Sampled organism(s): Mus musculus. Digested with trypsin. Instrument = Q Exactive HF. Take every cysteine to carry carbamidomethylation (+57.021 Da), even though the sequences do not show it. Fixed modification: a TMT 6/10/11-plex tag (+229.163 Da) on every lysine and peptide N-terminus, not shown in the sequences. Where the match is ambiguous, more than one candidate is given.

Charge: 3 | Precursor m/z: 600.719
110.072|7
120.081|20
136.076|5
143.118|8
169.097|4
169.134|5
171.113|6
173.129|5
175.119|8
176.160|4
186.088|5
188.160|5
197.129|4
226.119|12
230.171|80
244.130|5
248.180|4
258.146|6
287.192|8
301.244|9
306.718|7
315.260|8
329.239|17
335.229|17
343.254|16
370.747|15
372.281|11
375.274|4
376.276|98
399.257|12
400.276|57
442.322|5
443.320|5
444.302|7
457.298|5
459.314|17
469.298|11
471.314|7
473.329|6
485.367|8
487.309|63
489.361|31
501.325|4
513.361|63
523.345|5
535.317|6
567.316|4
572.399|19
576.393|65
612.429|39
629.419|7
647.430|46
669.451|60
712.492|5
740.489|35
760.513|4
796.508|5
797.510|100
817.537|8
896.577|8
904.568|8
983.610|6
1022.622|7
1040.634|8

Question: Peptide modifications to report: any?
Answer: No reportable modification.

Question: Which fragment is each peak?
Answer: y1 = 376.276; y2 = 489.361; y3 = 576.393; y4 = 647.430; y5 = 760.513; y6 = 817.537; y7 = 904.568; b1 = 329.239; b2 = 400.276; b3 = 513.361; b4 = 612.429; b5 = 669.451; b6 = 740.489; b7 = 797.510; b8 = 896.577; b9 = 983.610; b10 = 1040.634; y4-H2O = 629.419; b10-H2O = 1022.622; a1 = 301.244; a2 = 372.281; a3 = 485.367; a6 = 712.492; internal GL-CO = 143.118; internal GL = 171.113; internal GAG = 186.088; internal GVS-H2O = 226.119; internal GVS = 244.130; internal SGL = 258.146; whole tag = 230.171

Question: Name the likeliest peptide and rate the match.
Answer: VAIVGAGVSGLASIK
Conf.: secure, 99%
Other contenders: -

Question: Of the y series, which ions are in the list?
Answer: y1, y2, y3, y4, y5, y6 and y7.

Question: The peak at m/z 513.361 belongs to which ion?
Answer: That's b3 at m/z 513.361, in other words the first 3 residues (VAI), charge 1+.

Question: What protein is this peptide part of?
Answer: Flavin-containing monooxygenase 1 (Fmo1, P50285), residues 5 to 19 (other genes whose proteins hold it: 1).